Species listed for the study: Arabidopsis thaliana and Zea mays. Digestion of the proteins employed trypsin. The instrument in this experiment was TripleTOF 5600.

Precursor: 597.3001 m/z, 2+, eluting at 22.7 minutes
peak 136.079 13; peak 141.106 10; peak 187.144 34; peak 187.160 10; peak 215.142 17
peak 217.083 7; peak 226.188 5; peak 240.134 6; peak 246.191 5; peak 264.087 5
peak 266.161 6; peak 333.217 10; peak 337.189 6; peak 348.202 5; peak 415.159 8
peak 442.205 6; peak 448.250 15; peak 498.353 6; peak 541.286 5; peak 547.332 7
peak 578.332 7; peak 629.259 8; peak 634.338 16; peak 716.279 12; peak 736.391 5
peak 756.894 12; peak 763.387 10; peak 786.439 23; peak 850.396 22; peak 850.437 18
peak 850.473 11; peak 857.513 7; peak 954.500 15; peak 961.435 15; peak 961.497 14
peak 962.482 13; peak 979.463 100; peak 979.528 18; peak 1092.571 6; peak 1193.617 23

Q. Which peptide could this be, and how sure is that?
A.
* TLESESVDSVK, secure

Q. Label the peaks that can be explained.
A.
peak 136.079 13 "none"; peak 141.106 10 "none"; peak 187.144 34 "a2"; peak 187.160 10 "none"; peak 215.142 17 "b2"
peak 217.083 7 "int(ES)"; peak 226.188 5 "none"; peak 240.134 6 "none"; peak 246.191 5 "y2"; peak 264.087 5 "none"
peak 266.161 6 "none"; peak 333.217 10 "y3"; peak 337.189 6 "none"; peak 348.202 5 "none"; peak 415.159 8 "none"
peak 442.205 6 "none"; peak 448.250 15 "y4"; peak 498.353 6 "none"; peak 541.286 5 "none"; peak 547.332 7 "y5"
peak 578.332 7 "none"; peak 629.259 8 "b6-H2O"; peak 634.338 16 "y6"; peak 716.279 12 "none"; peak 736.391 5 "none"
peak 756.894 12 "none"; peak 763.387 10 "y7"; peak 786.439 23 "none"; peak 850.396 22 "y8"; peak 850.437 18 "none"
peak 850.473 11 "none"; peak 857.513 7 "none"; peak 954.500 15 "none"; peak 961.435 15 "y9-H2O"; peak 961.497 14 "none"
peak 962.482 13 "none"; peak 979.463 100 "y9"; peak 979.528 18 "none"; peak 1092.571 6 "y10"; peak 1193.617 23 "parent"